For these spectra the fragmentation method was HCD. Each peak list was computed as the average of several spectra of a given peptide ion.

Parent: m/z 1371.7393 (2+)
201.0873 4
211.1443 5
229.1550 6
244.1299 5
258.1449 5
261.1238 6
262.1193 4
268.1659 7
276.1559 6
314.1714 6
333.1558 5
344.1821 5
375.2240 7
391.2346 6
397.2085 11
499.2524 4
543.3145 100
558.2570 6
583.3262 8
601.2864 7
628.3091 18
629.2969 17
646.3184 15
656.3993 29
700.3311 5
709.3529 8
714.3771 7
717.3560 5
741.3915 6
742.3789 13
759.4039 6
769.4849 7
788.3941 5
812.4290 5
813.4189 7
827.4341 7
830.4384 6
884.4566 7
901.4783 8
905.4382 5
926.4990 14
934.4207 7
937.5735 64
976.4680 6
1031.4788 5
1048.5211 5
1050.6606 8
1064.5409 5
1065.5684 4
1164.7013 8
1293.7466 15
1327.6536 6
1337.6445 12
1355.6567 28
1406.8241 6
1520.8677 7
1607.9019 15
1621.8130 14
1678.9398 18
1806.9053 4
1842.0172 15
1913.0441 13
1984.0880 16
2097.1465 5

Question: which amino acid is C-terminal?
K, lysine.

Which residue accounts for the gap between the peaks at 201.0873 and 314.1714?
Here the gap is 113.0841, a match for leucine or isoleucine (L/I) with its residue mass of 113.0841.

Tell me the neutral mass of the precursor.
Result 2741.464 Da; calc: (m/z − 1.00728) × 2.

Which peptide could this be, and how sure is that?
EALFNAIAAYASNIENLPALLPAVEK
Probability correct: 0.99

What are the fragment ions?
- 201.0873: b2
- 211.1443: internal LP
- 258.1449: y2-H2O
- 262.1193: internal FN
- 268.1659: internal PAV
- 276.1559: y2
- 314.1714: b3
- 333.1558: internal FNA
- 375.2240: y3
- 397.2085: internal PAVE
- 543.3145: y5
- 558.2570: b5-NH3
- 628.3091: b6-H2O
- 629.2969: b6-NH3
- 646.3184: b6
- 656.3993: y6
- 741.3915: b7-H2O
- 742.3789: b7-NH3
- 759.4039: b7
- 769.4849: y7
- 812.4290: b8-H2O
- 813.4189: b8-NH3
- 830.4384: b8
- 884.4566: b9-NH3
- 901.4783: b9
- 937.5735: y9
- 1050.6606: y10
- 1064.5409: b10
- 1164.7013: y11
- 1293.7466: y12
- 1406.8241: y13
- 1520.8677: y14
- 1607.9019: y15
- 1678.9398: y16
- 1842.0172: y17
- 1913.0441: y18
- 1984.0880: y19
- 2097.1465: y20

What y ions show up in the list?
y2, y3, y5, y6, y7, y9, y10, y11, y12, y13, y14, y15, y16, y17, y18, y19 and y20.

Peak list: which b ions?
b2, b3, b6, b7, b8, b9 and b10.

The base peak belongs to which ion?
The peak at m/z 543.3145 belongs to y5, i.e. the last 5 residues (PAVEK), charge 1+.

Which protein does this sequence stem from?
Flavohemoprotein (hmp, P24232), residues 55 to 80.